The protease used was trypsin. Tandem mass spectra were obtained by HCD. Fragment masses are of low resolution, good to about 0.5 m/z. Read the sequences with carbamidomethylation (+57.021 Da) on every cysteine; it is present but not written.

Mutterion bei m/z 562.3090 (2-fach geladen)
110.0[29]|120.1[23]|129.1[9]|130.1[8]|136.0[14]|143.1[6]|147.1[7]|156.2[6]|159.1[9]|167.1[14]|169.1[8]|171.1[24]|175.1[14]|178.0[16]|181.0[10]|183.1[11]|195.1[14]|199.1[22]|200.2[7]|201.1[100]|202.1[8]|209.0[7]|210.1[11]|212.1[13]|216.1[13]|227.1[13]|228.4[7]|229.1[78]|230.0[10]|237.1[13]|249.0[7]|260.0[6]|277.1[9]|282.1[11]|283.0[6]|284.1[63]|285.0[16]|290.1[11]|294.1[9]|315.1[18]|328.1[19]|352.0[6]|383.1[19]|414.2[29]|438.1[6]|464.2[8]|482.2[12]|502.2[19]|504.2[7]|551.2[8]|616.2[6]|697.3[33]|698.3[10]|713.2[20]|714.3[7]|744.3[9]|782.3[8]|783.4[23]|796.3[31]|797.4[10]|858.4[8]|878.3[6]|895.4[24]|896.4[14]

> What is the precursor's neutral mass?
The m/z less the proton mass (1.00728), all multiplied by 2, is 1122.603 Da.

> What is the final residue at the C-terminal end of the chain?
Residue: alanine (A).

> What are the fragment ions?
147.1 y2; 284.1 y3; 383.1 y4; 482.2 y5; 697.3 y7; 796.3 y8; 895.4 y9; 229.1 b2; 328.1 b3; 129.1 y2-18; 464.2 y5-18; 201.1 a2; 110.0 imm H; 698.3 y7+i; 797.4 y8+i; 896.4 y9+i

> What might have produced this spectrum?
#1 DLVVSQVVHGA - 0.99

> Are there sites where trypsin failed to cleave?
Missed cleavages: none.

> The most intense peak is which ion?
Peak at m/z 201.1, assigned a2: the first 2 residues (DL), charge 1+, minus CO.

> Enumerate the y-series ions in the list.
y2, y3, y4, y5, y7, y8 and y9.

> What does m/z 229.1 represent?
Peak at m/z 229.1, assigned b2: the first 2 residues (DL), charge 1+.